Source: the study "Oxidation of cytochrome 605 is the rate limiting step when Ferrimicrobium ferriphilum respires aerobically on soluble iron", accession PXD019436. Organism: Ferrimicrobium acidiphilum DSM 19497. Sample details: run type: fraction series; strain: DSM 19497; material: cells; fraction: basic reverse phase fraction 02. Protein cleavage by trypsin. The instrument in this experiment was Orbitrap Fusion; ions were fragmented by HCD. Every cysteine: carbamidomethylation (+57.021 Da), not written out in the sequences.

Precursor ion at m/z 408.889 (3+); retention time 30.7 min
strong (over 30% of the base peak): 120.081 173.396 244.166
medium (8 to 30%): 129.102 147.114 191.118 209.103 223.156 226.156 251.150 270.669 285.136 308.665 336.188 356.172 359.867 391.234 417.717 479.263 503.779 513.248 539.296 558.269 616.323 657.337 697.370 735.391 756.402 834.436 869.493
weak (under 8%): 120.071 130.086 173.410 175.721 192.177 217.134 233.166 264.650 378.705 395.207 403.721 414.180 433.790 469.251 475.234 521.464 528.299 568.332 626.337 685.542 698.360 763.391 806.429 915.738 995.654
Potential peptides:
1. FAHLVEHFPK: secure, 99%
Formula: C60H85N15O13
Theoretical neutral mass: 1223.6451 Da
Matched intensity: 71%
Cleavages seen: 9 of 9
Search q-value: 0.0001
From protein: Hydroxypyruvate reductase (FEAC_28300, A0A0D8FQ46)
Residues: 9-18
Protein's organism: Ferrimicrobium acidiphilum
Neutral mass: 1223.645 Da
Peak annotations: 120.081 immonium F; 244.166 y2; 503.779 y8(2+); 336.188 y8(3+); 191.118 a2; 209.103 int AH; 869.493 y7; 391.234 y3; 356.172 b3; 539.296 y9(2+); 417.717 b7(2+); 657.337 y5; 756.402 y6; 359.867 y9(3+); 834.436 b7; 697.370 b6; 129.102 y1-18; 479.263 int HLVE; 226.156 y2-18; 251.150 int HL; 513.248 int VEHF; 285.136 int HF; 147.114 y1; 223.156 int HL-28; 130.086 y1-17; 528.299 y4; 806.429 a7; 469.251 b4; 264.650 y4(2+); 414.180 int EHF; 568.332 b5; 378.705 y6(2+)